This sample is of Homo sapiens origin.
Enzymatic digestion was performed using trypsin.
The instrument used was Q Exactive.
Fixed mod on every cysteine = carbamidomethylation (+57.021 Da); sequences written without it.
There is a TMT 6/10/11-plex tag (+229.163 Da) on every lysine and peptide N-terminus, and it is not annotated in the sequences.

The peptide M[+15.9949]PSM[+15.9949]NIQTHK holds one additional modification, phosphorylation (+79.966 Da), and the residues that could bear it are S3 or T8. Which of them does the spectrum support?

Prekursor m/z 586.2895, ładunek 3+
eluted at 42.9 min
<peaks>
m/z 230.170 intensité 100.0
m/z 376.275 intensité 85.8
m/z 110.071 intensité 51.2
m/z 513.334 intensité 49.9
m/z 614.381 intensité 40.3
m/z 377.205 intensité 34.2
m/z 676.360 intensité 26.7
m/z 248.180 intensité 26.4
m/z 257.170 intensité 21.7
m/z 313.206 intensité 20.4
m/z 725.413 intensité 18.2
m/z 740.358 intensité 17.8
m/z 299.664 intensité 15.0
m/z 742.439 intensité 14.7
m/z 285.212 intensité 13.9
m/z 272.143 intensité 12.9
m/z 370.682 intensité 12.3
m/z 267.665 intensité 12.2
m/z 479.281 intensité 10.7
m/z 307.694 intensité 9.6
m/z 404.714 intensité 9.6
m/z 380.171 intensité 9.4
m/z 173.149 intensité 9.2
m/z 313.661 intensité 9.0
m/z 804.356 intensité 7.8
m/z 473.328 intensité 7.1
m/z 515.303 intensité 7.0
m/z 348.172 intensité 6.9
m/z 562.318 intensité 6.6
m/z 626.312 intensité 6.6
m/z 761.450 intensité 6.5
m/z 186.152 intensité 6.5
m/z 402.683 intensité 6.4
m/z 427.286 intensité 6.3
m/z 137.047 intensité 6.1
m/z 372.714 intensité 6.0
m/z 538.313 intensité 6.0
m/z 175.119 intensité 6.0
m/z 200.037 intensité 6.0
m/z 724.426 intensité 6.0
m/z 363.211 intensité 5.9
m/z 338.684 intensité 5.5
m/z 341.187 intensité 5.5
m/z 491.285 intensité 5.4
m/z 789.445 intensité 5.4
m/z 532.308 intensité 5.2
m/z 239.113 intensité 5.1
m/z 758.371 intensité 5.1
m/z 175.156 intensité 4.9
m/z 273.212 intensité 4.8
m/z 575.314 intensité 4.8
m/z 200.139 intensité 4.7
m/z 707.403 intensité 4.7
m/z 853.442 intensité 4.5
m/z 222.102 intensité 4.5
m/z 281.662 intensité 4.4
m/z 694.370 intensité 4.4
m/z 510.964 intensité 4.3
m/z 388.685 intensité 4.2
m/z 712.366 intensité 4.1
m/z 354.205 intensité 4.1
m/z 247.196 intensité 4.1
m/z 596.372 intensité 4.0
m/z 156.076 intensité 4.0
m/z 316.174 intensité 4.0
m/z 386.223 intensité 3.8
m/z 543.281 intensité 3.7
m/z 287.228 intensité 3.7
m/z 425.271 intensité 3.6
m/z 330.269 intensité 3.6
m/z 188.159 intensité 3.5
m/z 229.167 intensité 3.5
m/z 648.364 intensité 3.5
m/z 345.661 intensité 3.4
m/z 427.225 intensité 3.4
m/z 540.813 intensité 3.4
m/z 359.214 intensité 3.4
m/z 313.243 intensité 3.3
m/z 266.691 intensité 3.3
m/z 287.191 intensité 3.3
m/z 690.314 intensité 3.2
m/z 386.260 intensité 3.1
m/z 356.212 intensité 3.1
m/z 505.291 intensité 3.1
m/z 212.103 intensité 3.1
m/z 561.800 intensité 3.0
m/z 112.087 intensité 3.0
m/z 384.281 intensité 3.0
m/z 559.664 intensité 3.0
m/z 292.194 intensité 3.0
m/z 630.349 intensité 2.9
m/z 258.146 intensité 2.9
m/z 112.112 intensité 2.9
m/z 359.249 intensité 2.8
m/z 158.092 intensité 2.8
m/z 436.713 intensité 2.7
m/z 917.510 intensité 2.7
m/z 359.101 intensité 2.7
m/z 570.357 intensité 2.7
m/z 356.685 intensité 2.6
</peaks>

Localized to S3: M[+15.9949]PS[+79.9663]M[+15.9949]NIQTHK. The observation of y3²⁺ at 307.694, y3 at 614.381 and y4 at 742.439 is consistent with S3 and inconsistent with T8.

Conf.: near certain
Interpreted peaks: 376.28 (y1), 513.33 (y2), 257.17 (y2²⁺), 614.38 (y3), 307.69 (y3²⁺), 742.44 (y4), 377.21 (b1), 359.25 (y1-NH3), 596.37 (y3-H2O), 724.43 (y4-H2O), 725.41 (y4-NH3), 363.21 (y4-NH3²⁺), 543.28 (b3-H3PO4), 690.31 (b4-H3PO4), 804.36 (b5-H3PO4), 110.07 (immonium H), 230.17 (whole tag)